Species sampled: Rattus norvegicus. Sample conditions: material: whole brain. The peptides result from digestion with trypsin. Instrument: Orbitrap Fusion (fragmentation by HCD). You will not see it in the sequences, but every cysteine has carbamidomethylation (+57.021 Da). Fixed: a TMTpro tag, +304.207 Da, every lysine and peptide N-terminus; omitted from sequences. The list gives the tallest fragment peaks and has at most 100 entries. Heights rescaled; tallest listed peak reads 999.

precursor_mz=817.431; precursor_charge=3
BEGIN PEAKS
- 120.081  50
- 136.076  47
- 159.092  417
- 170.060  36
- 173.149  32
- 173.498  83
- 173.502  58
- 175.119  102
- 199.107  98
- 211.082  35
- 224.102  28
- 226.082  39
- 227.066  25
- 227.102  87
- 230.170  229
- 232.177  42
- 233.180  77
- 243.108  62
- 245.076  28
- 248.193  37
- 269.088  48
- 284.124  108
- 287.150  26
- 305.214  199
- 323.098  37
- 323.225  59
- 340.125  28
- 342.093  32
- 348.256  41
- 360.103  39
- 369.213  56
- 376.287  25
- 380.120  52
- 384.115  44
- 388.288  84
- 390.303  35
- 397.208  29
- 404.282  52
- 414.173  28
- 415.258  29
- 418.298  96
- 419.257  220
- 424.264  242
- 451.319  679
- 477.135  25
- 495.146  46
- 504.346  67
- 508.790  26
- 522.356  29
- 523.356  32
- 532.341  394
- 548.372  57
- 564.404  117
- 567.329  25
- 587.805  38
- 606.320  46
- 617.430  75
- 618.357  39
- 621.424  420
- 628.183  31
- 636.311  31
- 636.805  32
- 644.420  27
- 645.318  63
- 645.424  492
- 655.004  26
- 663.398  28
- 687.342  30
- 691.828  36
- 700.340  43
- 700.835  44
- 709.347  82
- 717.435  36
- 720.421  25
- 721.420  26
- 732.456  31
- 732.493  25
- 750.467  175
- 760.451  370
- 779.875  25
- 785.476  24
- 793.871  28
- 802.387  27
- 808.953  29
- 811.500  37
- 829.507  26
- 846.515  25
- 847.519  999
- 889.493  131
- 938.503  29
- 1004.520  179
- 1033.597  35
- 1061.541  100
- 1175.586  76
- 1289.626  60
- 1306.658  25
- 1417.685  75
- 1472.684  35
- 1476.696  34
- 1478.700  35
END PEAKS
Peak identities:
847.519	y5
451.319	y1
645.424	b3
621.424	y3
159.092	imm W
532.341	b2
760.451	b4
424.264	y5²⁺
419.257	b1
305.214	intact tag
1004.520	b6
750.467	y4
889.493	b5
564.404	y2
284.124	internal PEG
1061.541	b7
199.107	internal PE-CO
227.102	internal PE
1175.586	b8
617.430	a3
1417.685	b10
504.346	a2
243.108	internal NQ
1289.626	b9
360.103	internal DED
1033.597	y6
342.093	internal DED-H2O
732.456	y4-H2O
415.258	y5-H2O²⁺
397.208	internal PEGL
245.076	internal DE
414.173	internal GNNQ
508.790	y6-NH3²⁺
829.507	y5-H2O
227.066	internal DE-H2O
Best hit: NLIDEDGNNQWPEGLK
Certainty: 0.99
Mods: only the fixed ones; Chemical formula: C95[13C]14H170N24[15N]4O35; Share of listed intensity explained: 68%; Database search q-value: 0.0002; Order not shown by the fragments: none